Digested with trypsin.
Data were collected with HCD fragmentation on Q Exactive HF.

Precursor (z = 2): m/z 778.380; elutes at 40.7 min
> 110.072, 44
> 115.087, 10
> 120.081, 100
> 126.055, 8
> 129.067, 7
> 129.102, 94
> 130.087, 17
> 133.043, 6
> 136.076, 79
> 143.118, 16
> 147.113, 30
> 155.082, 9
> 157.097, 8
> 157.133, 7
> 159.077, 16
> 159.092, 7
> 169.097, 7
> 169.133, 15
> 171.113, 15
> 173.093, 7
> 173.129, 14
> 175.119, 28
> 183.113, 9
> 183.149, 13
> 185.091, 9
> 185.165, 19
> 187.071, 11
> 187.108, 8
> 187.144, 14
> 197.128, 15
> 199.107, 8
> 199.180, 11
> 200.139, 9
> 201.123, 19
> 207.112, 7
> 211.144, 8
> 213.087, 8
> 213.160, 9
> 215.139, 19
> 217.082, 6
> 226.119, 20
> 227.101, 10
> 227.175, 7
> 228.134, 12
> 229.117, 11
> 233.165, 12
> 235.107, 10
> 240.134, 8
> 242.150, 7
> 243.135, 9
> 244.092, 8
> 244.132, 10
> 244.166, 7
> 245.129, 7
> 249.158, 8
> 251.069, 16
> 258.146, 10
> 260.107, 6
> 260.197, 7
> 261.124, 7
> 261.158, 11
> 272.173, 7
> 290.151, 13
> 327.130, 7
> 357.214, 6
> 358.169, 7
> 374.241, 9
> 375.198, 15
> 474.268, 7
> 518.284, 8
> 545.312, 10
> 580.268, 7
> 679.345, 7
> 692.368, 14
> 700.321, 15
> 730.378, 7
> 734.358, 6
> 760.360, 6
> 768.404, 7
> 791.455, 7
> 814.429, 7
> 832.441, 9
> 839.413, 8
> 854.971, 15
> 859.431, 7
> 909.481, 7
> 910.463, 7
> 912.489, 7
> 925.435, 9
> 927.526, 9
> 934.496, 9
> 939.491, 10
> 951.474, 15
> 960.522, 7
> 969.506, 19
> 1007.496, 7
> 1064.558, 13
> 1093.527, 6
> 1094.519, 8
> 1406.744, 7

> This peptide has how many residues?
The peptide has 14 residues.

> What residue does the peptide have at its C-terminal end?
That is lysine (K).

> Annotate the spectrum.
120.081 is immonium F, 129.102 is y1-H2O, 147.113 is y1, 130.087 is y1-NH3, 159.077 is b2, 951.474 is y8, 375.198 is y3, 692.368 is y6, 1064.558 is y9, 261.158 is y2, 244.132 is y2-NH3, 545.312 is y5, 244.092 is internal GEG, 358.169 is y3-NH3, 327.130 is b4-H2O, 791.455 is y7, 474.268 is y4, 133.043 is immonium C(cam)

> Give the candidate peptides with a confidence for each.
TGEGFLC(+57.02)VFAVNNK, near certain, 99%

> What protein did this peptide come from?
small monomeric GTPase (pdam_00015181, A0A3M6UEM1, Pocillopora damicornis), residues 74 to 87.

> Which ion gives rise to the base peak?
Assignment for m/z 120.081: immonium F, i.e. the immonium ion of phenylalanine.